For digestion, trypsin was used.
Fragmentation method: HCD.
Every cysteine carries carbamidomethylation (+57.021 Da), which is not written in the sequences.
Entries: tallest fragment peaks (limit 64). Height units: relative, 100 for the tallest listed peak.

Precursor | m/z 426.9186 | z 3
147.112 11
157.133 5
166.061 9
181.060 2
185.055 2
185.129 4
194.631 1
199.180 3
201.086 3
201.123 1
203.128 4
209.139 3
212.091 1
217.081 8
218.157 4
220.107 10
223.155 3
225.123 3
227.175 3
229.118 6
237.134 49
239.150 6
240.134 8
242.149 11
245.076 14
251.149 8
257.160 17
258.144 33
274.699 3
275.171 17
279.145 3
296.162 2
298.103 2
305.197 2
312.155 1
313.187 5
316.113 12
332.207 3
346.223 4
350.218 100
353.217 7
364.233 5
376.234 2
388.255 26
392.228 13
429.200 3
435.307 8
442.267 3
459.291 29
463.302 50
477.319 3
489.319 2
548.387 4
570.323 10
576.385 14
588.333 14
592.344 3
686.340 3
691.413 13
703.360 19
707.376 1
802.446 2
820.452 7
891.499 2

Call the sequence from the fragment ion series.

Neutral mass 1277.734 Da (precursor m/z 426.9186, 3+).

y-ion series, C-terminus onward, starting at 19.018 (water plus a proton):
y1 147.112: +128.094 = K
y2 275.171: +128.059 = Q
y3 388.255: +113.084 = L/I
y4 459.291: +71.036 = A
y5 588.333: +129.042 = E
y6 703.360: +115.027 = D
Last y -> MH+ (whole peptide): 575.38 = an unresolved gap

b series | from N-terminus | start H+ (1.007):
b2 237.134: +236.127 = possibly H + V (order not shown)
b3 350.218: +113.084 = L/I
b4 463.302: +113.084 = L/I
b5 576.385: +113.083 = L/I
b6 691.413: +115.028 = D
b7 820.452: +129.039 = E
b8 891.499: +71.047 = A
Beyond the last b ion, up to the whole peptide (MH+, less water): 369.23 = an unresolved gap

Sequence with mass gaps: [236.127 Da]LLLDEALQK. I and L are not distinguished.

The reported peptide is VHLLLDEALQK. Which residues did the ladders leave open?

236.127 Da is VH, whose residues add up to 236.127.
The whole peptide comes to 1277.734 Da, against 1277.734 measured.

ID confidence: 0.99
Annotated peaks: 350.218 = b3+; 463.302 = b4+; 237.134 = b2+; 258.144 = y2-NH3+; 459.291 = y4+; 388.255 = y3+; 703.360 = y6+; 257.160 = y2-H2O+; 275.171 = y2+; 245.076 = internal DE; 588.333 = y5+; 576.385 = b5+; 691.413 = b6+; 316.113 = internal DEA; 242.149 = internal LQ; 147.112 = y1+; 570.323 = y5-H2O+; 251.149 = internal HL; 217.081 = internal DE-CO; 435.307 = a4+; 820.452 = b7+; 229.118 = internal LD; 364.233 = internal HLL; 157.133 = internal AL-CO; 313.187 = internal ALQ; 548.387 = a5+; 185.129 = internal AL; 209.139 = a2+; 201.086 = internal EA; 442.267 = y4-NH3+; 477.319 = internal HLLL; 227.175 = internal LL; 686.340 = y6-NH3+; 199.180 = internal LL-CO; 332.207 = b3-H2O+; 223.155 = internal HL-CO; 429.200 = internal LDEA; 802.446 = b7-H2O+; 298.103 = internal DEA-H2O; 891.499 = b8+; 201.123 = internal LD-CO; 194.631 = y3++